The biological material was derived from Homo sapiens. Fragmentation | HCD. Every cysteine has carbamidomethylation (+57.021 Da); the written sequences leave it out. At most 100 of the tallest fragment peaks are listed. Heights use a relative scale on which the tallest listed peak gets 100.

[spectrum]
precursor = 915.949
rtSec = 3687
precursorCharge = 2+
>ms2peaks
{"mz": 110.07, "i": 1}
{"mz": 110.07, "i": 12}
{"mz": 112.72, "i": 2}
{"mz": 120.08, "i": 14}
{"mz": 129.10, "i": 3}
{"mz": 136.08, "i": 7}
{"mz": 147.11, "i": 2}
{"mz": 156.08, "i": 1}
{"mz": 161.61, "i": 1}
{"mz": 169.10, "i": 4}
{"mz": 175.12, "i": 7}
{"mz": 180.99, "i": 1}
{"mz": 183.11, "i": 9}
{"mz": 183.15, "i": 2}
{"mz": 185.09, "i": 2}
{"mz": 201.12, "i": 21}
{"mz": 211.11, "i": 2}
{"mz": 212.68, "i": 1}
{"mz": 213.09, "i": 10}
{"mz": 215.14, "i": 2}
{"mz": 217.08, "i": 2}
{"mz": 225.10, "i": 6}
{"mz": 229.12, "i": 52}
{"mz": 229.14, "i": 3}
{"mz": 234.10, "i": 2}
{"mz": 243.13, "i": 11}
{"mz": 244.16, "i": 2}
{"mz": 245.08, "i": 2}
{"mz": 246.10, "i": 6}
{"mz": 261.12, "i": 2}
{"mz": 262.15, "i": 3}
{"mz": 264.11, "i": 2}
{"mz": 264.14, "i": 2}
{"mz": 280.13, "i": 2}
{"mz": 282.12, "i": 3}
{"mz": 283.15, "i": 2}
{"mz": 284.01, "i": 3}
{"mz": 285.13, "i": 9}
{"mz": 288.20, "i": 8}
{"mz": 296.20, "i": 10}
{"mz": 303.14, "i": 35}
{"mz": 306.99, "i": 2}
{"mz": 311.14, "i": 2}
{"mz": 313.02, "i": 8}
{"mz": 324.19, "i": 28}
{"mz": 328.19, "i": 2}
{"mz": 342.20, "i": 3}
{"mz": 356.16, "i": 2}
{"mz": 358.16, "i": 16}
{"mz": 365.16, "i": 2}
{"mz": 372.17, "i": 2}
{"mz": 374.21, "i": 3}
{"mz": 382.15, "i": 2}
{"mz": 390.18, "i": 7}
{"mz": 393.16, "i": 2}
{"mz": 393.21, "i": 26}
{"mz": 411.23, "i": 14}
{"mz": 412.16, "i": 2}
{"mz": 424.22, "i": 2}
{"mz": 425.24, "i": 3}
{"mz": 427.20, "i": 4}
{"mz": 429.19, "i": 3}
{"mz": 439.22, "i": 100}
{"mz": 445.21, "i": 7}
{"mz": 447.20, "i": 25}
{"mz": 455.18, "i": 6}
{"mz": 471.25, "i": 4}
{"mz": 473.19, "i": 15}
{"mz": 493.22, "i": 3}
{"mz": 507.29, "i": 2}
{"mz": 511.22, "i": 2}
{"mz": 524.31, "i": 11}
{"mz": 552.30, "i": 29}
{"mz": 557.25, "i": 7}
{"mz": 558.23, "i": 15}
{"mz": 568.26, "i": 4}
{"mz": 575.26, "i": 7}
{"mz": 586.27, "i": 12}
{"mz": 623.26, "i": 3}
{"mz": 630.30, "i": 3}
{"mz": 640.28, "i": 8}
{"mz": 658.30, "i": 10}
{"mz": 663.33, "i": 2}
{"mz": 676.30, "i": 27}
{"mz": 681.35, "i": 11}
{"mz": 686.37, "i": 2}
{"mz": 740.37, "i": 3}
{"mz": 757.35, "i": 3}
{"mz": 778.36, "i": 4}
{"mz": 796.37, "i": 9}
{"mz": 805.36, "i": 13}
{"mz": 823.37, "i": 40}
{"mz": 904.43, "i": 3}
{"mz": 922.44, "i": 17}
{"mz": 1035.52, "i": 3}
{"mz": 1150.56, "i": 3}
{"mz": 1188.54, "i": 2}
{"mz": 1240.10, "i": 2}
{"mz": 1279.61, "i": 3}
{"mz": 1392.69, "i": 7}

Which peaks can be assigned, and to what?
[(110.07, "imm. H"), (120.08, "imm. F"), (183.11, "a2"), (201.12, "LD-CO internal"), (211.11, "b2"), (215.14, "LE-CO internal"), (217.08, "ED-CO internal"), (225.10, "SH internal"), (229.12, "LD internal"), (243.13, "LE internal"), (245.08, "ED internal"), (264.11, "GSH-H2O internal"), (282.12, "GSH internal"), (285.13, "y2-H2O"), (296.20, "a3"), (303.14, "y2"), (324.19, "b3"), (328.19, "VLD internal"), (342.20, "LDL internal"), (358.16, "DLE internal"), (372.17, "y3-H2O"), (390.18, "y3"), (411.23, "a4"), (429.19, "y4-H2O"), (439.22, "b4"), (447.20, "y4"), (471.25, "LDLE internal"), (473.19, "DLED internal"), (524.31, "a5"), (552.30, "b5"), (557.25, "y5-H2O"), (558.23, "y5-NH3"), (575.26, "y5"), (658.30, "y6-H2O"), (663.33, "b6-H2O"), (676.30, "y6"), (681.35, "b6"), (778.36, "b7-H2O"), (796.37, "b7"), (805.36, "y7-H2O"), (823.37, "y7"), (904.43, "y8-H2O"), (922.44, "y8"), (1035.52, "y9"), (1150.56, "y10")]

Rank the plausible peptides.
- [-17.0265]-QVLDLEDLVFTQGSHF (0.99)

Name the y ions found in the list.
y2, y3, y4, y5, y6, y7, y8, y9 and y10.

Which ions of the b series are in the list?
b2, b3, b4, b5, b6 and b7.

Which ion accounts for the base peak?
Ion: b4. m/z: 439.22. Corresponds to the first 4 residues (QVLD), charge 1+.